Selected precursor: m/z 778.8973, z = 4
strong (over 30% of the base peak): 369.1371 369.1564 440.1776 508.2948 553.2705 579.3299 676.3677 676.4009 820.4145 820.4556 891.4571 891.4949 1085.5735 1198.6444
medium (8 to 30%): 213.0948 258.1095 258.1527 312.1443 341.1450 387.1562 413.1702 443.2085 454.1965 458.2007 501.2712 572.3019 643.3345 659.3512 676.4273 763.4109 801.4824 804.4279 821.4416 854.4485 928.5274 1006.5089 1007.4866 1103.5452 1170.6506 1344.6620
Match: EEQALLSTEIVNRGVEPSGPDAGSPAFSVR
Posterior probability: 0.90
Molecular formula: C133H214N38O48
Calculated monoisotopic mass: 3111.5473 Da
Backbone bonds with an ion: 12 of 29
Stretches of unproven order: E1-Q3, L5-V15, P17-G19, F27-R30
Explained peaks: 508.2948 = y4; 579.3299 = y5; 676.3677 = y6; 763.4109 = y7; 820.4145 = y8; 891.4571 = y9; 1006.5089 = y10; 1103.5452 = y11; 1344.6620 = y14; 387.1562 = b3; 458.2007 = b4; 820.4556 = b15^2+; 659.3512 = y6-17; 1085.5735 = y11-18; 572.3019 = y12-17^2+; 369.1371 = b3-18; 440.1776 = b4-18; 553.2705 = b5-18; 854.4485 = b8-18; 258.1095 = int EQ; 341.1450 = int GPDA; 454.1965 = int PSGPD

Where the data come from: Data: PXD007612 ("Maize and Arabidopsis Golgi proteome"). The study covers Arabidopsis thaliana and Zea mays. The study compares the proteomes of ER and Golgi membranes isolated by flotation centrifugation from etiolated maize coleoptiles and young Arabidopsis leaves, focusing on cell wall synthesis enzymes. Maize Golgi membranes were further separated by free-flow electrophoresis into fractions to examine how the proteins are distributed across them. The sample was digested using trypsin. Measurements were performed with TripleTOF 5600 as the instrument.